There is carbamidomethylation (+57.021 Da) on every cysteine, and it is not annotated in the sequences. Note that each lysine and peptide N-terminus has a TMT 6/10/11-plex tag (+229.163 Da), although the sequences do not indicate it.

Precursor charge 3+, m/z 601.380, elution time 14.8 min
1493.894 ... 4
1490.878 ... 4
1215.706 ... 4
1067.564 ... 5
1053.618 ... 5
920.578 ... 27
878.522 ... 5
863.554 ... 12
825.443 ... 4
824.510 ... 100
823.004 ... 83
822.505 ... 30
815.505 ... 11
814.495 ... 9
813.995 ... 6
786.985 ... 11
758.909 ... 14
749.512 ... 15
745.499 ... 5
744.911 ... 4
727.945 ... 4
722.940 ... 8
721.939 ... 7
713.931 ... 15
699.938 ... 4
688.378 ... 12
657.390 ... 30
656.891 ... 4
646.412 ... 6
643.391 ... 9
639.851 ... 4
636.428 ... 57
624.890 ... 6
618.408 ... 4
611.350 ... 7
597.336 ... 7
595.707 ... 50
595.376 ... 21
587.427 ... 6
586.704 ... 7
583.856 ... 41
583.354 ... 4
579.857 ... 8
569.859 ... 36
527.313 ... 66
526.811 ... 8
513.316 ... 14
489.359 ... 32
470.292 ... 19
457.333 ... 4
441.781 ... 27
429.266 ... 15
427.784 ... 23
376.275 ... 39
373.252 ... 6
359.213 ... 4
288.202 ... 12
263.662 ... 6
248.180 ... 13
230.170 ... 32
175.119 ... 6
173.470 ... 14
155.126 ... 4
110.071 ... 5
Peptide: KTGHGNIFIK 99%
Modifications: only the fixed ones
Monoisotopic mass: 1801.1183 Da
Bond coverage: 8 of 9
From protein: Polyadenylate-binding protein (CTHT_0042990, G0SAP2)
Taxon: Chaetomium thermophilum
Precursor neutral mass: 1801.118 Da
Residues whose order the peaks leave open: T2-G3
Peak annotations:
527.313 → b_6^2
636.428 → y_3
595.707 → p-17^3
583.856 → b_7^2
376.275 → y_1
489.359 → y_2
230.170 → cleaved tag
657.390 → b_8^2
920.578 → y_6
441.781 → b_4^2
595.376 → p-18^3
470.292 → b_5^2
713.931 → b_9^2
749.512 → y_4
863.554 → y_5
373.252 → b_3^2
587.427 → b_1
110.071 → immonium H
745.499 → b_3
1053.618 → b_6
1215.706 → y_9

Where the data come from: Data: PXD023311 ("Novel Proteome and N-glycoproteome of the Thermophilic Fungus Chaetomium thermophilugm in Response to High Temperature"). The sample is from Thermochaetoides thermophila. Sample details: strain: CGMCC 3.17990; material: mycelium; medium: CCM medium; time: 3 days growth; temperature: 30, 50 and 55 °C mixed in one TMT set; fraction: 15. Protease for the digest: trypsin. Fragmentation: HCD; instrument: Q Exactive Plus.